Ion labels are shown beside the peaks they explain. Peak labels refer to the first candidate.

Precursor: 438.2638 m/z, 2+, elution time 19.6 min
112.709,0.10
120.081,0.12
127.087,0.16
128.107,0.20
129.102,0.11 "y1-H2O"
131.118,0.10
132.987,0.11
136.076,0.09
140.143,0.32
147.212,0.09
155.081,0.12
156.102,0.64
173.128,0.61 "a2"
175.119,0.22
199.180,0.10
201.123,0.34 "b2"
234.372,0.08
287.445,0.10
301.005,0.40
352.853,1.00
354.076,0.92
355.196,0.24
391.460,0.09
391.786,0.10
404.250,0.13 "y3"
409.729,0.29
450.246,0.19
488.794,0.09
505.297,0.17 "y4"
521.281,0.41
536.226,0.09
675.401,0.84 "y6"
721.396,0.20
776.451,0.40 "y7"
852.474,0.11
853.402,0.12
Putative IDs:
  VTGLTK[Lactyl]GK (prob. 65%)
  VTGLTKGK[Lactyl] (prob. 5%)
Precursor neutral mass: 874.513 Da

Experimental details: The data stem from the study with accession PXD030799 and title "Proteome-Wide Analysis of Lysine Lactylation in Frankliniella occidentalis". The sample was sourced from Frankliniella sp. BIOUG14947-G11. The sample: material: whole insect; extract: anti-lactyllysine immunoaffinity enrichment. The peptides come from proteins digested with trypsin. Peptides were fragmented with HCD and the spectra were recorded on Q Exactive HF.